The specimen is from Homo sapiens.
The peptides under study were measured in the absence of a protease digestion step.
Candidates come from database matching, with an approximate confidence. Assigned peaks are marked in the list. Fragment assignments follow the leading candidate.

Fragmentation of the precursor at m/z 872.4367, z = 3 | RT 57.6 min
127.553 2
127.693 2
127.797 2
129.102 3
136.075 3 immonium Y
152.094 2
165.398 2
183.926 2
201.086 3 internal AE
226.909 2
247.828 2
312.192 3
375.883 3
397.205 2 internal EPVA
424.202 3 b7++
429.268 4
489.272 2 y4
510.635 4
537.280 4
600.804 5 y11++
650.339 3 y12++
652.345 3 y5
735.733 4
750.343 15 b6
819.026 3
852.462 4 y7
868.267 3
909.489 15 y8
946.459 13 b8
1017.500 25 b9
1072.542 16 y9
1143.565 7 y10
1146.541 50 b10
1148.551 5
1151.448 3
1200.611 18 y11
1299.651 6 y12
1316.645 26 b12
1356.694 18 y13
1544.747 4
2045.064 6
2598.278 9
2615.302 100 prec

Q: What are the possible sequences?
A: (ac)-ATSRYEPVAEIGVGAYGTVYKARD - 0.99

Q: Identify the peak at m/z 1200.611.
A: m/z 1200.611 corresponds to y11, i.e. the last 11 residues (GAYGTVYKARD), charge 1+.

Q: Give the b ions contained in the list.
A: b6, b7, b8, b9, b10 and b12.

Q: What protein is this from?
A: Cyclin-dependent kinase 4 (CDK4, P11802), residues 2 to 25.

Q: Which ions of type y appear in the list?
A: y4, y5, y7, y8, y9, y10, y11, y12 and y13.